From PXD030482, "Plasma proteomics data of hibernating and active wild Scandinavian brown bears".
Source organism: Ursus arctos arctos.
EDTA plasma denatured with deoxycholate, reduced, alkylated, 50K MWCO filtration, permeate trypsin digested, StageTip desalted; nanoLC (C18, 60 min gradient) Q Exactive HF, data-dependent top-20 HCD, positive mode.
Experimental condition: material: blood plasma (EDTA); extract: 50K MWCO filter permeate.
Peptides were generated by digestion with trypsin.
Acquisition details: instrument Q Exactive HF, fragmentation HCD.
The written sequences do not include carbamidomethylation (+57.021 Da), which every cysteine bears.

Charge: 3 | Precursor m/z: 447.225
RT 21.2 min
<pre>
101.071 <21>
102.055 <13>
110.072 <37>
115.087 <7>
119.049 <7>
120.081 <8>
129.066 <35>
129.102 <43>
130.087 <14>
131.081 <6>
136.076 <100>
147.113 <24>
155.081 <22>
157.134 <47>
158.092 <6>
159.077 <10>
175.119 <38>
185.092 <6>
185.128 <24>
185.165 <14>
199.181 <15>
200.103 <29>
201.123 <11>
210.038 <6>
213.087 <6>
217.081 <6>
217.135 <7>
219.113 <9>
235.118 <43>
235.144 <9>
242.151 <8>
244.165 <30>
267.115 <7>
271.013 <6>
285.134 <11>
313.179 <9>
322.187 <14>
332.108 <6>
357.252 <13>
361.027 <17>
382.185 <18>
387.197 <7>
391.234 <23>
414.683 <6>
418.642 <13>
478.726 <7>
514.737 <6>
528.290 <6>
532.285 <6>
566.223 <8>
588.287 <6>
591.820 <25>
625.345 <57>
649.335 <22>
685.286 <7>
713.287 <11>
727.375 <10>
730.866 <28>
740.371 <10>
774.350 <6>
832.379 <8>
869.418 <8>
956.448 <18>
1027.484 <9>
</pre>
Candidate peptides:
  LAGAASEDPHFPK - secure, 99%
Monoisotopic mass: 1338.6568 Da | Explained intensity: 42% | Bond coverage: 11 of 12 | Stretches of unproven order: L1-A2
Peaks accounted for: 102.06 [immonium E] | 110.07 [immonium H] | 120.08 [immonium F] | 129.10 [y1-H2O] | 130.09 [y1-NH3] | 147.11 [y1] | 157.13 [a2] | 185.13 [b2] | 200.10 [internal AGA] | 242.15 [b3] | 244.17 [y2] | 313.18 [y5++] | 332.11 [internal SED] | 382.19 [internal PHF] | 391.23 [y3] | 478.73 [y8++] | 528.29 [y4] | 625.35 [y5] | 740.37 [y6] | 869.42 [y7] | 956.45 [y8] | 1027.48 [y9]